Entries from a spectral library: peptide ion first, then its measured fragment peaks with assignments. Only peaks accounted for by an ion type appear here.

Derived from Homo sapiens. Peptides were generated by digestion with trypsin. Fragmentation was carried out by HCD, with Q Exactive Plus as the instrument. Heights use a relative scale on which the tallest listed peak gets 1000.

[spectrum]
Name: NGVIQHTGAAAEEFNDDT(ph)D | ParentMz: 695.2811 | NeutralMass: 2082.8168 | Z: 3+
|| m/z || Intensity || Ion ||
|| 949.472 || 174 || b10+ ||
|| 750.383 || 154 || b7+ ||
|| 561.175 || 277 || y5-H3PO4+ ||
|| 447.135 || 258 || y4-H3PO4+ ||
|| 332.108 || 548 || y3-H3PO4+ ||
|| 271.140 || 1000 || b3+ ||
|| 254.113 || 157 || b3-NH3+ ||
|| 217.082 || 708 || y2-H3PO4+ ||
|| 172.072 || 838 || b2+ ||
|| 144.077 || 254 || a2+ ||
|| 134.045 || 204 || y1+ ||
|| 120.081 || 883 || F immonium ||
|| 110.072 || 460 || H immonium ||
|| 102.055 || 576 || E immonium ||
|| 101.071 || 159 || Q immonium ||
Probability: 0.98

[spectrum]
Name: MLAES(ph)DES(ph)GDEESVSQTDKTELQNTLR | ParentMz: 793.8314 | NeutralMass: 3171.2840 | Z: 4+
|| m/z || Intensity || Ion ||
|| 1318.697 || 109 || y11+ ||
|| 1217.650 || 90 || y10+ ||
|| 1102.622 || 96 || y9+ ||
|| 1097.349 || 107 || b10-H3PO4+ ||
|| 989.485 || 60 || y17++ ||
|| 980.481 || 82 || y17-H2O++ ||
|| 974.525 || 351 || y8+ ||
|| 924.970 || 173 || y16++ ||
|| 916.462 || 84 || y16-NH3++ ||
|| 915.960 || 61 || y16-H2O++ ||
|| 873.481 || 253 || y7+ ||
|| 860.447 || 417 || y15++ ||
|| 851.442 || 81 || y15-H2O++ ||
|| 816.931 || 224 || y14++ ||
|| 767.397 || 1000 || y13++ ||
|| 758.888 || 177 || y13-NH3++ ||
|| 744.436 || 299 || y6+ ||
|| 723.882 || 92 || y12++ ||
|| 715.371 || 220 || y12-NH3++ ||
|| 714.874 || 132 || y12-H2O++ ||
|| 659.853 || 232 || y11++ ||
|| 631.353 || 314 || y5+ ||
|| 614.332 || 60 || y5-NH3+ ||
|| 609.332 || 81 || y10++ ||
|| 551.815 || 115 || y9++ ||
|| 503.295 || 308 || y4+ ||
|| 432.171 || 62 || internal SQTD ||
|| 389.251 || 119 || y3+ ||
|| 345.178 || 57 || internal TDK ||
|| 316.170 || 141 || b3+ ||
|| 288.203 || 85 || y2+ ||
|| 259.092 || 103 || internal EE ||
|| 245.132 || 397 || b2+ ||
|| 245.077 || 85 || internal DE ||
|| 241.082 || 116 || internal EE-H2O ||
|| 217.137 || 816 || a2+ ||
|| 217.082 || 72 || internal ES ||
|| 216.098 || 267 || internal SQ ||
|| 201.086 || 57 || internal AE ||
|| 199.072 || 125 || internal ES-H2O ||
|| 187.108 || 116 || internal SV ||
|| 175.119 || 249 || y1+ ||
|| 159.113 || 200 || internal SV-CO ||
|| 104.053 || 218 || M immonium ||
|| 102.055 || 370 || E immonium ||
|| 101.071 || 90 || Q immonium ||
Probability: 0.98

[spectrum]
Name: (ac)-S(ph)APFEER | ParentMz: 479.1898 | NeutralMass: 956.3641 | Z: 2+
|| m/z || Intensity || Ion ||
|| 677.324 || 1000 || y5+ ||
|| 580.271 || 789 || y4+ ||
|| 433.204 || 334 || y3+ ||
|| 339.166 || 813 || y5++ ||
|| 304.161 || 365 || y2+ ||
|| 183.076 || 426 || b2-H3PO4+ ||
|| 175.119 || 673 || y1+ ||
|| 158.093 || 141 || y1-NH3+ ||
|| 120.081 || 386 || F immonium ||
|| 112.087 || 129 || R-NH3 immonium ||
|| 102.055 || 134 || E immonium ||
Probability: 0.99

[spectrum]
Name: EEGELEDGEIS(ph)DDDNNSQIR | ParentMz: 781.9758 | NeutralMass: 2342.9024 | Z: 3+
|| m/z || Intensity || Ion ||
|| 1258.570 || 190 || y11-H3PO4+ ||
|| 1145.486 || 104 || y10-H3PO4+ ||
|| 961.428 || 143 || y8+ ||
|| 846.407 || 185 || y7+ ||
|| 780.334 || 76 || y14-H3PO4++ ||
|| 731.382 || 230 || y6+ ||
|| 722.821 || 117 || y13-H3PO4++ ||
|| 629.786 || 155 || y11-H3PO4++ ||
|| 617.338 || 234 || y5+ ||
|| 540.232 || 79 || b5-H2O+ ||
|| 503.293 || 324 || y4+ ||
|| 427.147 || 295 || b4-H2O+ ||
|| 416.261 || 146 || y3+ ||
|| 316.114 || 107 || b3+ ||
|| 302.098 || 100 || internal EDG ||
|| 300.154 || 165 || internal GEL ||
|| 298.103 || 169 || b3-H2O+ ||
|| 288.203 || 293 || y2+ ||
|| 259.092 || 206 || b2+ ||
|| 243.134 || 167 || internal EL ||
|| 241.082 || 345 || b2-H2O+ ||
|| 231.097 || 297 || a2+ ||
|| 215.139 || 154 || internal EL-CO ||
|| 187.071 || 1000 || internal EG ||
|| 175.119 || 530 || y1+ ||
|| 159.077 || 81 || internal EG-CO ||
|| 102.055 || 418 || a1+ ||
|| 101.071 || 90 || Q immonium ||
Probability: 0.99

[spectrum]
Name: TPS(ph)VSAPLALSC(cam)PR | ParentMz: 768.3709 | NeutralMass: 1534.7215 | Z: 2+
|| m/z || Intensity || Ion ||
|| 1239.640 || 93 || y12-H3PO4+ ||
|| 1170.629 || 141 || y11+ ||
|| 1071.561 || 413 || y10+ ||
|| 984.532 || 233 || y9+ ||
|| 913.492 || 1000 || y8+ ||
|| 816.432 || 55 || y7+ ||
|| 719.377 || 218 || prec-H3PO4++ ||
|| 703.355 || 153 || y6+ ||
|| 632.318 || 132 || y5+ ||
|| 620.328 || 91 || y12-H3PO4++ ||
|| 605.236 || 80 || b6-H2O+ ||
|| 534.194 || 101 || b5-H2O+ ||
|| 519.233 || 129 || y4+ ||
|| 457.250 || 143 || y8++ ||
|| 432.205 || 52 || y3+ ||
|| 367.198 || 190 || b4-H3PO4+ ||
|| 366.107 || 70 || b3+ ||
|| 272.172 || 111 || y2+ ||
|| 268.129 || 306 || b3-H3PO4+ ||
|| 201.123 || 73 || internal LS ||
|| 199.108 || 186 || b2+ ||
|| 181.097 || 88 || b2-H2O+ ||
|| 175.119 || 173 || y1+ ||
|| 171.113 || 161 || a2+ ||
|| 169.097 || 102 || internal AP ||
|| 141.102 || 101 || internal AP-CO ||
Probability: 0.98